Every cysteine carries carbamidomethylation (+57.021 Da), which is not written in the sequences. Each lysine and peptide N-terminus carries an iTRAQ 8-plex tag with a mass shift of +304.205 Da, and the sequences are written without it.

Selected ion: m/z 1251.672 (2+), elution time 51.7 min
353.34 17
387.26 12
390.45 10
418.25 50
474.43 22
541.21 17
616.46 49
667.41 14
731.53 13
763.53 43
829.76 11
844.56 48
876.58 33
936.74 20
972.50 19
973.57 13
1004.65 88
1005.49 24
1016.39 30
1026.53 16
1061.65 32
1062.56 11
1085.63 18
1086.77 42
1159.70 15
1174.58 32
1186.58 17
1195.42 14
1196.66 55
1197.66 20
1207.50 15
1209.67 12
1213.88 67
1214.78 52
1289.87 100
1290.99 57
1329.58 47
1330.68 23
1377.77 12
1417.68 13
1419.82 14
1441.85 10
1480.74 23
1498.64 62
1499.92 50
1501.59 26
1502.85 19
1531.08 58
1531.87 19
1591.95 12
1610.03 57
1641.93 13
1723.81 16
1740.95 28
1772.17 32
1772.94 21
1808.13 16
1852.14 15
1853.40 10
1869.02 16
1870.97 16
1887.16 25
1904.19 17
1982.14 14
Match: LSEELQGLDQLQLDNDVLR (confidence 0.99)
PTMs: only the fixed ones; Monoisotopic mass: 2501.3280 Da; Cleavages seen: 14 of 18; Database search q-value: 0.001; Protein: Upstream stimulatory factor 1 (Usf1, Q5HZX6); Residues: 261-279; Neutral mass: 2501.329 Da; Stretches of unproven order: S2-E3, N15-D16, V17-R19
Peak annotations: 387.26 (y3), 616.46 (y5), 731.53 (y6), 844.56 (y7), 972.50 (y8), 1085.63 (y9), 1213.88 (y10), 1441.85 (y12), 1498.64 (y13), 1869.02 (y16), 418.25 (b1), 763.53 (b4), 876.58 (b5), 1004.65 (b6), 1061.65 (b7), 1174.58 (b8), 1289.87 (b9), 1417.68 (b10), 1531.08 (b11), 1772.17 (b13), 1887.16 (b14), 1852.14 (y16-NH3), 1641.93 (b12-NH3), 390.45 (a1), 973.57 (y8 iso1), 1005.49 (b6 iso1), 1062.56 (b7 iso1), 1214.78 (y10 iso1), 1290.99 (b9 iso1)

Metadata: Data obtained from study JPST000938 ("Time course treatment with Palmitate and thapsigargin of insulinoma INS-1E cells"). Sample species: Rattus rattus. Sample conditions: material: INS-1E insulinoma cells; strain: INS-1E. The protease used was trypsin. Spectra from LTQ Orbitrap Velos, fragmentation method CID. The fragment scans are low resolution (about ±0.5 m/z).